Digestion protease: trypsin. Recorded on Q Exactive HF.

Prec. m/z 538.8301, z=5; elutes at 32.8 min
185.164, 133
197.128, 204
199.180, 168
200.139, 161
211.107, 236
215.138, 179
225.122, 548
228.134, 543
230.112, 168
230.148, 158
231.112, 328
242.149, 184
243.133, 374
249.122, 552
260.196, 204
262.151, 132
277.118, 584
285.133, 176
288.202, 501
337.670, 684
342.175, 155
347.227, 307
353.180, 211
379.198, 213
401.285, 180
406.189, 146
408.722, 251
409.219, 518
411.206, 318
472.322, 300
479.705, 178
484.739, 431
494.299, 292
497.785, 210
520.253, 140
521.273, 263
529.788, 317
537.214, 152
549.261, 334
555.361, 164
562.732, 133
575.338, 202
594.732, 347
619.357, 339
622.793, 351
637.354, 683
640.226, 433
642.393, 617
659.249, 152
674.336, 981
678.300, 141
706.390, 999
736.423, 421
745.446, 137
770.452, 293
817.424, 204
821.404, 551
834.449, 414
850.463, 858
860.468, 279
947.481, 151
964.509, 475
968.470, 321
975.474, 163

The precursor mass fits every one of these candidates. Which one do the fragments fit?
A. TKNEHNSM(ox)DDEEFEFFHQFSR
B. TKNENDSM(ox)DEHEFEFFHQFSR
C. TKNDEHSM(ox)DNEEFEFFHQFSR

Answer: A (TKNEHNSM(ox)DDEEFEFFHQFSR).

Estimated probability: 99%
Explained peaks:
mz,ion
674.336,y5
337.670,y5++
821.404,y6
409.219,y3
484.739,y7++
622.793,y9++
594.732,b10++
549.261,y8++
968.470,y7
411.206,y6++
479.705,b8++
230.148,b2
537.214,b9++
659.249,b11++
406.189,b7++
520.253,y4-NH3
262.151,y2